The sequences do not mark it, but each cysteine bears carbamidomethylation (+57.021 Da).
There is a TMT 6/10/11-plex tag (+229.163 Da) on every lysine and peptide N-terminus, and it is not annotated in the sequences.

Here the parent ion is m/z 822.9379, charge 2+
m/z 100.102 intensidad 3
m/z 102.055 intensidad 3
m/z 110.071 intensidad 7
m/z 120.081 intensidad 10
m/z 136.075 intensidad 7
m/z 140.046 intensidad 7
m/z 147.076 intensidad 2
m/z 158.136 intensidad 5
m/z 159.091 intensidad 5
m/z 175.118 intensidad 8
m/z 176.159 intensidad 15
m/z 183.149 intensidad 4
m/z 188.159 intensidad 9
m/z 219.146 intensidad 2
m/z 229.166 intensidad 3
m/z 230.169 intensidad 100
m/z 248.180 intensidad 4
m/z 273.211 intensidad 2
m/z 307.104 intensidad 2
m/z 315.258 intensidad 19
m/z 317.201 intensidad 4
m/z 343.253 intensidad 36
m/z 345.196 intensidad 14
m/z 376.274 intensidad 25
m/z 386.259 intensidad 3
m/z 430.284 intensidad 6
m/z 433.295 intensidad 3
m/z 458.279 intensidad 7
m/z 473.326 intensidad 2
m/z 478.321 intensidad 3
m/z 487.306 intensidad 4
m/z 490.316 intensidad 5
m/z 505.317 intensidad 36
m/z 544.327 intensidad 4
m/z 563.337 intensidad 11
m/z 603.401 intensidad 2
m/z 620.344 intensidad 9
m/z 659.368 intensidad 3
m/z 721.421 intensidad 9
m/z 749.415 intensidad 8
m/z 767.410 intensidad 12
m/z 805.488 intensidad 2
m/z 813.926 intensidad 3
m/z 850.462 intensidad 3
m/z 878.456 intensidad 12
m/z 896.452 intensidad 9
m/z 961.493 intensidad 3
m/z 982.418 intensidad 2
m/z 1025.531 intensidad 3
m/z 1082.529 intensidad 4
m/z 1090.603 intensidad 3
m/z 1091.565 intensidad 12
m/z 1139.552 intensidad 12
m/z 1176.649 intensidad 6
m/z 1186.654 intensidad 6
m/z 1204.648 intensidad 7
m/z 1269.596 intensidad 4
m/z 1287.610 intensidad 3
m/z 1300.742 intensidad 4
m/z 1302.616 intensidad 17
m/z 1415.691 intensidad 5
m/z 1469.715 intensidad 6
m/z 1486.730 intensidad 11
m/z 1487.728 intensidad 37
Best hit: LYGWEFDEK
Chance of being right: 0.99
Elemental formula: C73[13C]8H115N13[15N]2O21 | Theoretical neutral mass: 1643.8601 Da | Backbone bonds with an ion: 8 of 8 | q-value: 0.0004 | Measured neutral mass: 1643.861 Da
What each peak is: Imm-E 102.06; Imm-F 120.08; Imm-Y 136.08; Imm-W 159.09; cleaved tag 230.17; a1 315.26; b1 343.25; y1 376.27; a2 478.32; y2-H2O 487.31; y2 505.32; b3 563.34; y3 620.34; a4 721.42; b4 749.42; y4 767.41; precursor-H2O²⁺ 813.93; a5 850.46; b5 878.46; y5 896.45; b6 1025.53; y6 1082.53; y7 1139.55; b8 1269.60; y8 1302.62

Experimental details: The sample was taken from Nematostella vectensis. Conditions of this sample: material: decellularized mesoglea (extracellular matrix). Protease: trypsin. The instrument used was Q Exactive.